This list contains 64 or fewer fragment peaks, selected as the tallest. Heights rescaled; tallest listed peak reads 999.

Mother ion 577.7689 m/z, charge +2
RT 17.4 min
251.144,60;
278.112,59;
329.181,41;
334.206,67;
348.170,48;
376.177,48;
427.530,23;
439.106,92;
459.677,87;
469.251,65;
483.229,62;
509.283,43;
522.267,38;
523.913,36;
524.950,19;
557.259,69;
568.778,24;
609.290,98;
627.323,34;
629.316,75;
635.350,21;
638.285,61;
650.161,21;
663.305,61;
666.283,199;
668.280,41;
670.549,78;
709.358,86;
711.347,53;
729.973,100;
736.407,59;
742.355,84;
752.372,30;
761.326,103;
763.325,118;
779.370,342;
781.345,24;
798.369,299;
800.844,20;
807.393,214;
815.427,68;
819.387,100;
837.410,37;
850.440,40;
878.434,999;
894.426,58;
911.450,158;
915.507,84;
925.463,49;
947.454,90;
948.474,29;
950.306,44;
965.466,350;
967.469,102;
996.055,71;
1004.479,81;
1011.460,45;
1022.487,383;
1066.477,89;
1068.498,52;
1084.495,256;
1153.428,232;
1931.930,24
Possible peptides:
#1 AGDLGDHIVSGN	firm, 99%
Modified residues: none
Chemical formula: C47H75N15O19
Precursor error: -11.4 ppm
Explained intensity: 52%
Bond coverage: 7 of 11
Source protein: Electron transfer flavoprotein-ubiquinone oxidoreductase (PDIGIT_LOCUS13152, A0A9W4US61)
Residues: 124-135
Species: Periconia digitata
Observed mass: 1153.523 Da
Specificity: one end was not made by the enzyme
Stretches of unproven order: A1-D3, G5-H7
Marked peaks:
ion	m/z
b9	878.434
b11	1022.487
b10	965.466
b8	779.370
y8	798.369
b7	666.283
y9	911.450
y6-17	609.290
b10-18	947.454
y11-17	1066.477
b11-18	1004.479
b10^2	483.229
a7	638.285
y9-17	894.426
y4	376.177
a9	850.440
precursor-18^2	568.778
y8-17	781.345

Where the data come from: In terms of species, the sample is from Periconia digitata. The sample: strain: Y3 (CNCM I-4278); material: mycelium. Proteins were proteolysed with trypsin. Measurements were performed with timsTOF Pro as the instrument.